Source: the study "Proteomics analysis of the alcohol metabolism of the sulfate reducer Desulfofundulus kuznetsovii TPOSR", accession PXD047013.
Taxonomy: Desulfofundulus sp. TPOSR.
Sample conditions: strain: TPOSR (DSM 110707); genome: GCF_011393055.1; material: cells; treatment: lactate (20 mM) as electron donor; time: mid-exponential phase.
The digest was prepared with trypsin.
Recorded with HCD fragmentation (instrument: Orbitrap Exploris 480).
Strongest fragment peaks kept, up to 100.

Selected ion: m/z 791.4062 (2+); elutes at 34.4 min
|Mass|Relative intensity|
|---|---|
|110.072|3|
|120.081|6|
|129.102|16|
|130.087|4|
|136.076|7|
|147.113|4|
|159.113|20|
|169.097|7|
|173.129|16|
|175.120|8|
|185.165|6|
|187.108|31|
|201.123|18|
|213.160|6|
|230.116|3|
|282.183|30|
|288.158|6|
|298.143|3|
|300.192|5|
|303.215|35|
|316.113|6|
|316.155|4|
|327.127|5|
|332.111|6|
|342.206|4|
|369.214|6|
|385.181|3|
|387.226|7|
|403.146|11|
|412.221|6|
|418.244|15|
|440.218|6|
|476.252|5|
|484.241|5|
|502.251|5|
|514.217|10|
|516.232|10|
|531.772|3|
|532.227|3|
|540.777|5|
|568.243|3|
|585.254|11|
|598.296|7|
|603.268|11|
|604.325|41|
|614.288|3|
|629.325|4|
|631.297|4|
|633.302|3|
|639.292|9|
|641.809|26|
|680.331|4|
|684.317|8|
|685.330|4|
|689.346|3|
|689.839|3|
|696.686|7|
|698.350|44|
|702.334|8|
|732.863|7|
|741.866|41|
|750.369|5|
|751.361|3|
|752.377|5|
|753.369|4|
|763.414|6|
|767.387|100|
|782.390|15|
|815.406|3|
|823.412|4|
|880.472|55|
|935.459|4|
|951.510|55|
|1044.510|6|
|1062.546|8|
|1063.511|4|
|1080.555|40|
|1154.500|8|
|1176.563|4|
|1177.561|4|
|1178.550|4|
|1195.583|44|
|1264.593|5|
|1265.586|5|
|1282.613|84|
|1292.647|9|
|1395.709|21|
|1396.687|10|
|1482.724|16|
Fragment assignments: 147.11 (y1 +K), 303.22 (y2 +R), 418.24 (y3 +D), 604.33 (y4 +W), 767.39 (y5 +Y), 880.47 (y6 +I), 951.51 (y7 +A), 476.25 (y7++), 1080.56 (y8 +E), 540.78 (y8++), 1195.58 (y9 +D), 598.30 (y9++), 1282.61 (y10 +S), 641.81 (y10++), 1395.71 (y11 +L), 698.35 (y11++), 1482.72 (y12 +S), 741.87 (y12++), 187.11 (b2 +VS), 300.19 (b3 +L), 387.23 (b4 +S), 502.25 (b5 +D), 631.30 (b6 +E), 702.33 (b7 +A), 815.41 (b8 +I), 129.10 (y1-H2O), 130.09 (y1-NH3), 750.37 (y5-NH3), 1062.55 (y8-H2O), 1063.51 (y8-NH3), 531.77 (y8-H2O++), 1177.56 (y9-H2O), 1178.55 (y9-NH3), 1264.59 (y10-H2O), 1265.59 (y10-NH3), 633.30 (y10-NH3++), 689.35 (y11-H2O++), 689.84 (y11-NH3++), 732.86 (y12-H2O++), 169.10 (b2-H2O), 282.18 (b3-H2O), 369.21 (b4-H2O), 484.24 (b5-H2O), 684.32 (b7-H2O), 159.11 (a2), 782.39 (prec-H2O++), 173.13 (internal SL-CO), 201.12 (internal SL), 288.16 (internal SLS), 316.11 (internal DEA), 332.11 (internal SDE), 403.15 (internal SDEA), 136.08 (immonium Y)
What it could be: {"VSLSDEAIYWDRK": "very strong"}
Modified residues: none; Molecular formula: C71H108N18O23; Intensity explained: 82%; Bond coverage: 12 of 12; Source protein: Thiosulfate reductase / polysulfide reductase chain A (SAMN02745219_00144, A0A1M6AHT1); Order not shown by the fragments: none